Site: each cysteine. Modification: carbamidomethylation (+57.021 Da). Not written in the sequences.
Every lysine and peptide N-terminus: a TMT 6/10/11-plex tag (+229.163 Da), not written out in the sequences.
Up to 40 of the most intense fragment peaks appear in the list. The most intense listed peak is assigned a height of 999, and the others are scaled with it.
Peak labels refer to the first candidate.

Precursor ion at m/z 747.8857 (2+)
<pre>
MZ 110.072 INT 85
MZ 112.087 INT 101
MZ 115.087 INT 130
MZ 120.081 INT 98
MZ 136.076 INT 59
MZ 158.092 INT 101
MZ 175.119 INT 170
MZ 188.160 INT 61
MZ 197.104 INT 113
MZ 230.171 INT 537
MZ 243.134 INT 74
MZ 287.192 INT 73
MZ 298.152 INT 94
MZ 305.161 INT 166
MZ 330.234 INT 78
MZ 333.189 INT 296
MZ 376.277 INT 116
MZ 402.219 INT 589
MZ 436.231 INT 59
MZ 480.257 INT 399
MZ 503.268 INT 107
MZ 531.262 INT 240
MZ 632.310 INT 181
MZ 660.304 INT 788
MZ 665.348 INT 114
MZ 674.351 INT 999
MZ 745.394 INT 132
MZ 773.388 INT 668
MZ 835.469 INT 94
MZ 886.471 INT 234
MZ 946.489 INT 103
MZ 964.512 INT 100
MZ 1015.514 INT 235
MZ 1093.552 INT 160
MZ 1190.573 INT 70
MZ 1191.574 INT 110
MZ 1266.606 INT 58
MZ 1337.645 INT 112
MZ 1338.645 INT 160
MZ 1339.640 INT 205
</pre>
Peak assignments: y4 (480.26), y7 +IIE (835.47), y8 +E (964.51), y9 +E (1093.55), b1 +G (287.19), b2 +D (402.22), b3 +E (531.26), b4 +E (660.30), b5 +I (773.39), b6 +I (886.47), b7 +E (1015.51), b10^2 +TGR (665.35), y2-NH3 (305.16), y10-H2O (1190.57), a3 (503.27), a4 (632.31), a5 (745.39), int EI (243.13), imm(R-NH3) (112.09), imm(F) (120.08), cleaved tag (230.17)
Likeliest peptide: GDEEIIETGRF (prob. 0.99)
Modified residues: only the fixed ones | Error: +0.2 ppm | Bond coverage: 8 of 10 | Protein: Titin (Ttn, A2ASS6) | Taxon: Mus musculus | Neutral mass: 1493.757 Da | Peptide ends: one end was not made by the enzyme | Residues whose order the peaks leave open: T8-R10

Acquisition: Sample: Mus musculus. Sample conditions: strain: C57BL/6 background; material: tibialis anterior muscle; health: mixed: healthy and Duchenne muscular dystrophy models; time: 80 weeks of age; multiplexed genotypes: wild type, mdx, mdx52 (3 mice each); fraction: IEF fraction 12. Cleaved with trypsin. How were the spectra acquired? On Q Exactive, using HCD.